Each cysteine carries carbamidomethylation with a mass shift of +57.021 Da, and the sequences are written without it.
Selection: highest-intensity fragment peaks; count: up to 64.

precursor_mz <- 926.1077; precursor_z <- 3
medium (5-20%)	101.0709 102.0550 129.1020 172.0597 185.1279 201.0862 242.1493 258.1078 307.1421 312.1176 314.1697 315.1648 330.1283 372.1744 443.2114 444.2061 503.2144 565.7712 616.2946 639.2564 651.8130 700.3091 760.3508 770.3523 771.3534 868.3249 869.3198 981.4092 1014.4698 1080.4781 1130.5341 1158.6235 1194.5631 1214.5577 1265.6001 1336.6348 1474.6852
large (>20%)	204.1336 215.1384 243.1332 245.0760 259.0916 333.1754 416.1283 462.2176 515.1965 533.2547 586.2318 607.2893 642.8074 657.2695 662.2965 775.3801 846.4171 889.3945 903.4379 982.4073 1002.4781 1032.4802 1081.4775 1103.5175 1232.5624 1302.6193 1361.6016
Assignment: LEMEKEELQTALEEAEGALEAEEGK
Assignment confidence: confident
Mods: none
Elemental formula: C116H190N28O48S
Theoretical neutral mass: 2775.3008 Da
Explained intensity: 72%
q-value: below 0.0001
Source protein: Myosin heavy chain, striated muscle-like isoform X1 (LOC116299520, A0A6P8IE54)
Location: 1523-1547
Neutral mass: 2775.301 Da
Stretches of unproven order: L1-E2, M3-E4, K5-E6, G24-K25
Peak assignments: [(101.0709, "immonium Q"), (102.0550, "immonium E"), (129.1020, "y1-18"), (185.1279, "int. AL"), (201.0862, "int. EA"), (204.1336, "y2"), (215.1384, "a2"), (242.1493, "int. LQ"), (243.1332, "b2"), (258.1078, "int. AEG"), (259.0916, "int. EE"), (312.1176, "int. EEA-18"), (314.1697, "int. ALE"), (315.1648, "y3-18"), (330.1283, "int. EEA"), (333.1754, "y3"), (372.1744, "int. EEL"), (443.2114, "int. ALEE"), (444.2061, "y4-18"), (462.2176, "y4"), (503.2144, "b4"), (533.2547, "y5"), (565.7712, "b9^2+"), (607.2893, "b10-18^2+"), (616.2946, "b10^2+"), (642.8074, "b11-18^2+"), (651.8130, "b11^2+"), (662.2965, "y6"), (760.3508, "b6"), (775.3801, "y7"), (846.4171, "y8"), (889.3945, "b7"), (903.4379, "y9"), (1002.4781, "b8"), (1014.4698, "y10-18"), (1032.4802, "y10"), (1103.5175, "y11"), (1130.5341, "b9"), (1214.5577, "b10-17"), (1232.5624, "y12"), (1302.6193, "b11"), (1361.6016, "y13"), (1474.6852, "y14")]

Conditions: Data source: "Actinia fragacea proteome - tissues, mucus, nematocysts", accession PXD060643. The material is from Actinia fragacea. The peptides result from digestion with trypsin. MS instrument: Q Exactive HF.